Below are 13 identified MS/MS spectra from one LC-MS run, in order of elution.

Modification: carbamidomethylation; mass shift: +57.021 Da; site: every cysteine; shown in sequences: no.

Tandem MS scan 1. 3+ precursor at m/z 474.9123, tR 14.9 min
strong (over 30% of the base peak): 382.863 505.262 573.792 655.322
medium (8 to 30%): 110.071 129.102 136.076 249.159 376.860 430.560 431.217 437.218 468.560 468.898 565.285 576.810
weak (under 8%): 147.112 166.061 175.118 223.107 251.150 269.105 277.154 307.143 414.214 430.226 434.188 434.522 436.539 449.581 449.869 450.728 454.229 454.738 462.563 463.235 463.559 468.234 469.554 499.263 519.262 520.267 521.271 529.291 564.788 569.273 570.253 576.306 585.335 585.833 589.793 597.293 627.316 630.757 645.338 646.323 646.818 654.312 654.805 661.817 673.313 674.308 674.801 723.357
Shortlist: {"IYHTNYVRNSR": 0.99}
Calculated mass: 1421.7164 Da | Backbone bonds with an ion: 5 of 10
Fragment ions:
m/z 175.118: y1
m/z 454.738: y7++
m/z 505.262: y8++
m/z 573.792: y9++
m/z 382.863: y9+++
m/z 655.322: y10++
m/z 277.154: b2
m/z 414.214: b3
m/z 564.788: y9-H2O++
m/z 646.323: y10-H2O++
m/z 437.218: b7-H2O++
m/z 249.159: a2
m/z 110.071: imm. H
m/z 136.076: imm. Y
m/z 565.285: y9-H2O++ 13C

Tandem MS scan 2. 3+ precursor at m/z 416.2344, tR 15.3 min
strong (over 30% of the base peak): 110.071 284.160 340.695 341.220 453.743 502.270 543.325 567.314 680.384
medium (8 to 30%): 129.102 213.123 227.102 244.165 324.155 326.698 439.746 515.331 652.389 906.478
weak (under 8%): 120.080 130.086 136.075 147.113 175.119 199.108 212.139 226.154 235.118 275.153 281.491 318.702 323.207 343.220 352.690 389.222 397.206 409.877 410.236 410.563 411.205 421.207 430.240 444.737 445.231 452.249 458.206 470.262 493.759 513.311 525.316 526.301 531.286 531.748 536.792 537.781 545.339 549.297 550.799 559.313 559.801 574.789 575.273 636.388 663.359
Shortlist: {"RVSSLHPEPPK": 0.99}
Calculated mass: 1245.6830 Da | Backbone bonds with an ion: 7 of 10
Fragment ions:
m/z 147.113: y1
m/z 244.165: y2
m/z 341.220: y3
m/z 470.262: y4
m/z 567.314: y5
m/z 284.160: y5++
m/z 352.690: y6++
m/z 430.240: b4
m/z 543.325: b5
m/z 680.384: b6
m/z 340.695: b6++
m/z 389.222: b7++
m/z 906.478: b8
m/z 453.743: b8++
m/z 502.270: b9++
m/z 550.799: b10++
m/z 129.102: y1-H2O
m/z 130.086: y1-NH3
m/z 226.154: y2-H2O
m/z 323.207: y3-H2O
m/z 452.249: y4-H2O
m/z 549.297: y5-H2O
m/z 275.153: y5-H2O++
m/z 536.792: y10-H2O++
m/z 120.080: b2-NH3++
m/z 525.316: b5-H2O
m/z 526.301: b5-NH3
m/z 663.359: b6-NH3
m/z 444.737: b8-H2O++
m/z 445.231: b8-NH3++
m/z 493.759: b9-NH3++
m/z 515.331: a5
m/z 652.389: a6
m/z 410.236: prec-H2O+++
m/z 410.563: prec-NH3+++
m/z 199.108: int(PE-CO)
m/z 227.102: int(PE)
m/z 235.118: int(HP)
m/z 324.155: int(PEP)
m/z 421.207: int(PEPP)
m/z 110.071: imm. H

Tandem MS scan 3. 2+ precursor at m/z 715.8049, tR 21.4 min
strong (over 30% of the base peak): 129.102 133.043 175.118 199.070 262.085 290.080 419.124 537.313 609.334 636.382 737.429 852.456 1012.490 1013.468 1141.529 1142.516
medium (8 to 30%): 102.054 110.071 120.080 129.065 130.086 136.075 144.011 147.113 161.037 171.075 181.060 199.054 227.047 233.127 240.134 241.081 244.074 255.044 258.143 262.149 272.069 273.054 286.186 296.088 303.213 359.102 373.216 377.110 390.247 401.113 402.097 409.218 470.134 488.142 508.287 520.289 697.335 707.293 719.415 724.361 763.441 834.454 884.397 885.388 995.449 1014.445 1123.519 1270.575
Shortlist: {"CEECDTVFSRK": 0.99}
Calculated mass: 1429.5966 Da | Backbone bonds with an ion: 10 of 10
Fragment ions:
m/z 147.113: y1
m/z 303.213: y2
m/z 390.247: y3
m/z 537.313: y4
m/z 636.382: y5
m/z 737.429: y6
m/z 852.456: y7
m/z 1012.490: y8
m/z 1141.529: y9
m/z 1270.575: y10
m/z 290.080: b2
m/z 419.124: b3
m/z 129.102: y1-H2O
m/z 130.086: y1-NH3
m/z 286.186: y2-NH3
m/z 373.216: y3-NH3
m/z 520.289: y4-NH3
m/z 719.415: y6-H2O
m/z 834.454: y7-H2O
m/z 1123.519: y9-H2O
m/z 272.069: b2-H2O
m/z 401.113: b3-H2O
m/z 133.043: a1
m/z 262.085: a2
m/z 707.293: prec-NH3++
m/z 359.102: int(CDT-H2O)
m/z 377.110: int(CDT)
m/z 102.054: imm. E
m/z 120.080: imm. F

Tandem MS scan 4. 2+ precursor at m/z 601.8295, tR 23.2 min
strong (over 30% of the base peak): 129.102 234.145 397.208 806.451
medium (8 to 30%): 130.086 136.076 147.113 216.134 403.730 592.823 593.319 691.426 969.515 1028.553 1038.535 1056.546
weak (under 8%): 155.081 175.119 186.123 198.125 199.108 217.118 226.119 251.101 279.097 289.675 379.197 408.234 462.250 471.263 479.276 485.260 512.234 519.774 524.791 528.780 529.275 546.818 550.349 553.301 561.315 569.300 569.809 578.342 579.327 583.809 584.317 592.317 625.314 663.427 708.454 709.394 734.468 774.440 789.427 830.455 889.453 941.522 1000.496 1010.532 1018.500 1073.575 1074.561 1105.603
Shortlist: {"PGPRAVIDYSK": 0.99}
Calculated mass: 1201.6455 Da | Backbone bonds with an ion: 9 of 10
Fragment ions:
m/z 147.113: y1
m/z 234.145: y2
m/z 397.208: y3
m/z 512.234: y4
m/z 625.314: y5
m/z 524.791: y9++
m/z 1105.603: y10
m/z 553.301: y10++
m/z 155.081: b2
m/z 408.234: b4
m/z 479.276: b5
m/z 578.342: b6
m/z 289.675: b6++
m/z 691.426: b7
m/z 806.451: b8
m/z 403.730: b8++
m/z 969.515: b9
m/z 485.260: b9++
m/z 1056.546: b10
m/z 528.780: b10++
m/z 129.102: y1-H2O
m/z 130.086: y1-NH3
m/z 216.134: y2-H2O
m/z 217.118: y2-NH3
m/z 379.197: y3-H2O
m/z 462.250: b5-NH3
m/z 561.315: b6-NH3
m/z 789.427: b8-NH3
m/z 1038.535: b10-H2O
m/z 519.774: b10-H2O++
m/z 550.349: a6
m/z 663.427: a7
m/z 941.522: a9
m/z 1028.553: a10
m/z 592.823: prec-H2O++
m/z 593.319: prec-NH3++
m/z 251.101: int(YS)
m/z 279.097: int(DY)
m/z 136.076: imm. Y

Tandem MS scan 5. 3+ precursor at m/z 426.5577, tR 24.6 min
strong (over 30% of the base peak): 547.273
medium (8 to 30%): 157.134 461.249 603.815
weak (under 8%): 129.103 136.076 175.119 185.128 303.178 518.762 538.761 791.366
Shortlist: {"ALGDYARVEQR": 0.99}
Calculated mass: 1276.6524 Da | Backbone bonds with an ion: 6 of 10
Fragment ions:
m/z 175.119: y1
m/z 303.178: y2
m/z 461.249: y7++
m/z 518.762: y8++
m/z 547.273: y9++
m/z 603.815: y10++
m/z 185.128: b2
m/z 538.761: y9-NH3++
m/z 157.134: a2
m/z 136.076: imm. Y

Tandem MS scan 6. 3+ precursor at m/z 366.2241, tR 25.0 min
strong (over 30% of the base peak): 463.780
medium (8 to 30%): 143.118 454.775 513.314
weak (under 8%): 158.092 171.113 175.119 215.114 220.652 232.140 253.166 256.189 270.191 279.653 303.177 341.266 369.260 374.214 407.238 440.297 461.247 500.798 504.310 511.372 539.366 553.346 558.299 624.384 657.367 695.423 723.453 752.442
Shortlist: {"AVLRVPSAAGR": 0.99}
Calculated mass: 1095.6513 Da | Backbone bonds with an ion: 10 of 10
Fragment ions:
m/z 175.119: y1
m/z 232.140: y2
m/z 303.177: y3
m/z 374.214: y4
m/z 461.247: y5
m/z 558.299: y6
m/z 279.653: y6++
m/z 657.367: y7
m/z 407.238: y8++
m/z 463.780: y9++
m/z 513.314: y10++
m/z 171.113: b2
m/z 440.297: b4
m/z 220.652: b4++
m/z 539.366: b5
m/z 723.453: b7
m/z 158.092: y1-NH3
m/z 215.114: y2-NH3
m/z 454.775: y9-H2O++
m/z 504.310: y10-H2O++
m/z 143.118: a2
m/z 511.372: a5
m/z 270.191: int(LR)
m/z 369.260: int(VLR)

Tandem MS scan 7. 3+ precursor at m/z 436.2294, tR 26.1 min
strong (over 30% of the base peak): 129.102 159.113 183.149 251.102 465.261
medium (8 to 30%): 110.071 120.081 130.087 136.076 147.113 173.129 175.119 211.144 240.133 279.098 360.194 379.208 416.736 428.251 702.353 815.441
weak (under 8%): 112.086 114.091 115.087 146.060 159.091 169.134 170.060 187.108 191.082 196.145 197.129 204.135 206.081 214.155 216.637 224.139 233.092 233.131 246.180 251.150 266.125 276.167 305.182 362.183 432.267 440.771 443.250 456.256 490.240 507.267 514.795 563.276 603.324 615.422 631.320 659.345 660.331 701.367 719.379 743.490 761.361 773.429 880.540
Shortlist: {"DYVPIATDRTR": 0.99}
Calculated mass: 1305.6677 Da | Backbone bonds with an ion: 8 of 10
Fragment ions:
m/z 175.119: y1
m/z 276.167: y2
m/z 432.267: y3
m/z 216.637: y3++
m/z 719.379: y6
m/z 360.194: y6++
m/z 416.736: y7++
m/z 465.261: y8++
m/z 514.795: y9++
m/z 279.098: b2
m/z 659.345: b6
m/z 631.320: y5-NH3
m/z 701.367: y6-H2O
m/z 702.353: y6-NH3
m/z 815.441: y7-NH3
m/z 456.256: y8-H2O++
m/z 251.102: a2
m/z 169.134: int(VP-CO)
m/z 183.149: int(PI-CO)
m/z 197.129: int(VP)
m/z 211.144: int(PI)
m/z 112.086: imm. R-NH3
m/z 136.076: imm. Y

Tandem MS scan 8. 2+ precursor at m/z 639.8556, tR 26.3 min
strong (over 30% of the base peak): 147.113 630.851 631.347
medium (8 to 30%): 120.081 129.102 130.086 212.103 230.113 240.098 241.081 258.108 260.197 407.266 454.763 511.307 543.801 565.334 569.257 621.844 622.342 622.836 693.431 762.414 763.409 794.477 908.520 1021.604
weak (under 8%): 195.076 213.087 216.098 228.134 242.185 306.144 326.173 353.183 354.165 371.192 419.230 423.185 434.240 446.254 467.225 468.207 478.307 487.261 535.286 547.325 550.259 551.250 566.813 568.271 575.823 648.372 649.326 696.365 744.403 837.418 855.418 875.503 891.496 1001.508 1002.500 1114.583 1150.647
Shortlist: {"QEINTKSAFLK": 0.99}
Calculated mass: 1277.6980 Da | Backbone bonds with an ion: 10 of 10
Fragment ions:
m/z 147.113: y1
m/z 260.197: y2
m/z 407.266: y3
m/z 478.307: y4
m/z 565.334: y5
m/z 693.431: y6
m/z 794.477: y7
m/z 908.520: y8
m/z 454.763: y8++
m/z 1021.604: y9
m/z 511.307: y9++
m/z 1150.647: y10
m/z 575.823: y10++
m/z 258.108: b2
m/z 371.192: b3
m/z 129.102: y1-H2O
m/z 130.086: y1-NH3
m/z 242.185: y2-H2O
m/z 547.325: y5-H2O
m/z 891.496: y8-NH3
m/z 446.254: y8-NH3++
m/z 240.098: b2-H2O
m/z 241.081: b2-NH3
m/z 353.183: b3-H2O
m/z 354.165: b3-NH3
m/z 467.225: b4-H2O
m/z 468.207: b4-NH3
m/z 568.271: b5-H2O
m/z 569.257: b5-NH3
m/z 696.365: b6-H2O
m/z 855.418: b8-NH3
m/z 1001.508: b9-H2O
m/z 1114.583: b10-H2O
m/z 230.113: a2
m/z 630.851: prec-H2O++
m/z 631.347: prec-NH3++
m/z 216.098: int(NT)
m/z 228.134: int(IN)
m/z 306.144: int(SAF)
m/z 419.230: int(SAFL)
m/z 434.240: int(KSAF)
m/z 120.081: imm. F

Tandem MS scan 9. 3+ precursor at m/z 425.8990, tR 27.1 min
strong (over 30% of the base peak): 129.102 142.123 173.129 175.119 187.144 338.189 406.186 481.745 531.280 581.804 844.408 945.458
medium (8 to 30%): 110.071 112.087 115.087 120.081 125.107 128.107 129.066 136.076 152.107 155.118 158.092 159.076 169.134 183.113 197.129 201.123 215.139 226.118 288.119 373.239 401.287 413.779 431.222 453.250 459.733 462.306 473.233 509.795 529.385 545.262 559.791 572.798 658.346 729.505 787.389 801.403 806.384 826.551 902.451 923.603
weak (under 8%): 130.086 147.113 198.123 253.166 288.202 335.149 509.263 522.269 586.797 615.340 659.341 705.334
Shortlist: {"LTVTGELRACR": 0.99}
Calculated mass: 1274.6765 Da | Backbone bonds with an ion: 8 of 10
Fragment ions:
m/z 175.119: y1
m/z 335.149: y2
m/z 406.186: y3
m/z 338.189: y5++
m/z 431.222: y7++
m/z 481.745: y8++
m/z 531.280: y9++
m/z 581.804: y10++
m/z 215.139: b2
m/z 158.092: y1-NH3
m/z 545.262: y4-NH3
m/z 658.346: y5-NH3
m/z 787.389: y6-NH3
m/z 844.408: y7-NH3
m/z 945.458: y8-NH3
m/z 473.233: y8-NH3++
m/z 522.269: y9-H2O++
m/z 572.798: y10-H2O++
m/z 197.129: b2-H2O
m/z 187.144: a2
m/z 159.076: int(TG)
m/z 173.129: int(TV-CO)
m/z 183.113: int(TV-H2O)
m/z 201.123: int(TV)
m/z 288.119: int(TGE)
m/z 112.087: imm. R-NH3

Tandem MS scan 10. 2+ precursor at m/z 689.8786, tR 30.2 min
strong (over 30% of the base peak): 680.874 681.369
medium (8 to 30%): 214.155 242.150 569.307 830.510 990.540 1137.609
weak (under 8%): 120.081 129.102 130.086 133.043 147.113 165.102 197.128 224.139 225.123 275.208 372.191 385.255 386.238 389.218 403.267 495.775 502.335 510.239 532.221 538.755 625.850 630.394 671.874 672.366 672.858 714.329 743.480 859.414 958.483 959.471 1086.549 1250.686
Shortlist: {"QLFCSLQVQKK": 0.99}
Calculated mass: 1377.7439 Da | Backbone bonds with an ion: 10 of 10
Fragment ions:
m/z 147.113: y1
m/z 275.208: y2
m/z 403.267: y3
m/z 502.335: y4
m/z 630.394: y5
m/z 743.480: y6
m/z 830.510: y7
m/z 990.540: y8
m/z 495.775: y8++
m/z 1137.609: y9
m/z 569.307: y9++
m/z 1250.686: y10
m/z 625.850: y10++
m/z 242.150: b2
m/z 389.218: b3
m/z 129.102: y1-H2O
m/z 130.086: y1-NH3
m/z 385.255: y3-H2O
m/z 386.238: y3-NH3
m/z 224.139: b2-H2O
m/z 225.123: b2-NH3
m/z 372.191: b3-NH3
m/z 532.221: b4-NH3
m/z 859.414: b7-H2O
m/z 958.483: b8-H2O
m/z 959.471: b8-NH3
m/z 1086.549: b9-H2O
m/z 214.155: a2
m/z 680.874: prec-H2O++
m/z 681.369: prec-NH3++
m/z 120.081: imm. F
m/z 133.043: imm. C(cam)

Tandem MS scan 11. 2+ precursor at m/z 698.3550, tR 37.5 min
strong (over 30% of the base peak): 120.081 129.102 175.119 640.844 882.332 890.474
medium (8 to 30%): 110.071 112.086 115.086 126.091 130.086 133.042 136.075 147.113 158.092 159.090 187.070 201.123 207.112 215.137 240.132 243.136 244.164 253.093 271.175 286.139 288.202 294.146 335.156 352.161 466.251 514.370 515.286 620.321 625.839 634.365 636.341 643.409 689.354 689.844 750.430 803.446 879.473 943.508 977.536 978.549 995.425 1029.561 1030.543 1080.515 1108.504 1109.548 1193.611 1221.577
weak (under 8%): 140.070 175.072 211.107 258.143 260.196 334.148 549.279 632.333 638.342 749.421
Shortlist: {"DSFRSCELLLR": 0.99}
Calculated mass: 1394.6976 Da | Backbone bonds with an ion: 8 of 10
Fragment ions:
m/z 175.119: y1
m/z 288.202: y2
m/z 514.370: y4
m/z 643.409: y5
m/z 803.446: y6
m/z 890.474: y7
m/z 640.844: y10++
m/z 882.332: b7
m/z 995.425: b8
m/z 1108.504: b9
m/z 1221.577: b10
m/z 158.092: y1-NH3
m/z 271.175: y2-NH3
m/z 1029.561: y8-NH3
m/z 515.286: y8-NH3++
m/z 632.333: y10-NH3++
m/z 175.072: a2
m/z 1080.515: a9
m/z 689.354: prec-H2O++
m/z 689.844: prec-NH3++
m/z 215.137: int(EL-CO)
m/z 243.136: int(EL)
m/z 112.086: imm. R-NH3
m/z 120.081: imm. F
m/z 133.042: imm. C(cam)

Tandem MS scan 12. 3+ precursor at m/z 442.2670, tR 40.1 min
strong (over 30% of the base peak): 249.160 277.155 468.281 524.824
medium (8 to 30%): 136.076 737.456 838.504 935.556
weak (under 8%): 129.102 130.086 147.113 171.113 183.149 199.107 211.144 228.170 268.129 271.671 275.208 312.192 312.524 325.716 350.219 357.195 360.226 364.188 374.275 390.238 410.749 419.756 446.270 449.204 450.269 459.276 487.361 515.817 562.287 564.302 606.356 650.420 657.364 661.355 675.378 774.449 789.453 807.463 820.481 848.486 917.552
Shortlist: {"LYLPTSYLVKK": 0.99}
Calculated mass: 1323.7802 Da | Backbone bonds with an ion: 10 of 10
Fragment ions:
m/z 147.113: y1
m/z 275.208: y2
m/z 374.275: y3
m/z 487.361: y4
m/z 650.420: y5
m/z 325.716: y5++
m/z 737.456: y6
m/z 838.504: y7
m/z 419.756: y7++
m/z 935.556: y8
m/z 468.281: y8++
m/z 312.524: y8+++
m/z 524.824: y9++
m/z 350.219: y9+++
m/z 606.356: y10++
m/z 277.155: b2
m/z 390.238: b3
m/z 675.378: b6
m/z 129.102: y1-H2O
m/z 130.086: y1-NH3
m/z 360.226: y6-H2O++
m/z 410.749: y7-H2O++
m/z 917.552: y8-H2O
m/z 459.276: y8-H2O++
m/z 515.817: y9-H2O++
m/z 657.364: b6-H2O
m/z 249.160: a2
m/z 171.113: int(PT-CO)
m/z 183.149: int(LP-CO)
m/z 199.107: int(PT)
m/z 211.144: int(LP)
m/z 228.170: int(VK)
m/z 312.192: int(LPT)
m/z 364.188: int(SYL)
m/z 449.204: int(PTSY)
m/z 562.287: int(PTSYL)
m/z 661.355: int(PTSYLV)
m/z 136.076: imm. Y

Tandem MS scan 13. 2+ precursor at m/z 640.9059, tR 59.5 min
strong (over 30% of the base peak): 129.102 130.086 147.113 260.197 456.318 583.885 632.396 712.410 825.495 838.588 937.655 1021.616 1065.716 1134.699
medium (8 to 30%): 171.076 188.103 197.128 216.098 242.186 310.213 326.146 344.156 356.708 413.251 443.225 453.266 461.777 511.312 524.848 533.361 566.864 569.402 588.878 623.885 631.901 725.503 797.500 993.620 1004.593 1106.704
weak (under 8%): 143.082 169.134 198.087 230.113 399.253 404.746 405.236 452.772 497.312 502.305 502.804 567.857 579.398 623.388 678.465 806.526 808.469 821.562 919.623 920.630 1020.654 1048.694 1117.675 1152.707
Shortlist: {"NTQVLRIPVLK": 0.99}
Calculated mass: 1279.7976 Da | Backbone bonds with an ion: 10 of 10
Fragment ions:
m/z 147.113: y1
m/z 260.197: y2
m/z 456.318: y4
m/z 569.402: y5
m/z 725.503: y6
m/z 838.588: y7
m/z 937.655: y8
m/z 1065.716: y9
m/z 533.361: y9++
m/z 583.885: y10++
m/z 216.098: b2
m/z 344.156: b3
m/z 443.225: b4
m/z 712.410: b6
m/z 356.708: b6++
m/z 825.495: b7
m/z 413.251: b7++
m/z 461.777: b8++
m/z 1021.616: b9
m/z 511.312: b9++
m/z 1134.699: b10
m/z 567.857: b10++
m/z 129.102: y1-H2O
m/z 130.086: y1-NH3
m/z 242.186: y2-H2O
m/z 821.562: y7-NH3
m/z 920.630: y8-NH3
m/z 1048.694: y9-NH3
m/z 524.848: y9-NH3++
m/z 198.087: b2-H2O
m/z 326.146: b3-H2O
m/z 808.469: b7-NH3
m/z 452.772: b8-H2O++
m/z 453.266: b8-NH3++
m/z 1004.593: b9-NH3
m/z 502.305: b9-H2O++
m/z 1117.675: b10-NH3
m/z 188.103: a2
m/z 797.500: a7
m/z 993.620: a9
m/z 1106.704: a10
m/z 631.901: prec-H2O++
m/z 632.396: prec-NH3++
m/z 169.134: int(PV-CO)
m/z 197.128: int(PV)
m/z 230.113: int(TQ)
m/z 310.213: int(IPV)
m/z 502.804: b9-H2O++ 13C

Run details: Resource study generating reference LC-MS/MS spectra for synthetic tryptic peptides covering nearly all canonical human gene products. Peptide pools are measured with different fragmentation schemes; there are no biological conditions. Sample conditions: run type: standard. Precursor fragmentation: HCD. Sample: chemically synthesised peptides.